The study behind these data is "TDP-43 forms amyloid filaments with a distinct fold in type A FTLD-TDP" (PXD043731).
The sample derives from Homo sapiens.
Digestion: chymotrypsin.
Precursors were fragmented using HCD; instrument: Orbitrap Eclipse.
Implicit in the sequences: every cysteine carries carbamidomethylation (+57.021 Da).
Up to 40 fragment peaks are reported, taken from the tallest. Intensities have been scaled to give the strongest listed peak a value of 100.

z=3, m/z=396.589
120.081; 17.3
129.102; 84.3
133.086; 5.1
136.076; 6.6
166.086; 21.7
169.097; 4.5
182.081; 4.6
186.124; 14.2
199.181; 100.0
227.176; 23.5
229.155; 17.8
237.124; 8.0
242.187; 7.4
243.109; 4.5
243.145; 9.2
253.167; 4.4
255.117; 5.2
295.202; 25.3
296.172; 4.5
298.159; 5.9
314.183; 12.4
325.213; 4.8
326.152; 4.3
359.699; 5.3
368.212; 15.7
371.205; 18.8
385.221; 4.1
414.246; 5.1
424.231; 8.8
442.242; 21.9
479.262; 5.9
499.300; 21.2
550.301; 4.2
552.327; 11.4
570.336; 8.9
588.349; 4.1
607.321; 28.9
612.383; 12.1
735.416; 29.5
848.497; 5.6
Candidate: LIIIKGAGGKAF (0.99)
Bond coverage: 8 of 11 | From protein: 3-hydroxyisobutyryl-CoA hydrolase, mitochondrial (HIBCH, Q6NVY1) | Residues: 83-94 | Measured neutral mass: 1186.745 Da | Order not shown by the fragments: G8-K10
Identified fragments: immonium F 120.081, y1 166.086, internal KG 186.124, a2 199.181, b2 227.176, y2 237.124, internal IK 242.187, internal GAGG 243.109, internal GGK 243.145, internal KGAG 314.183, y8-NH3²⁺ 359.699, y8²⁺ 368.212, y5 479.262, y6 550.301, y7 607.321, y8 735.416, y9 848.497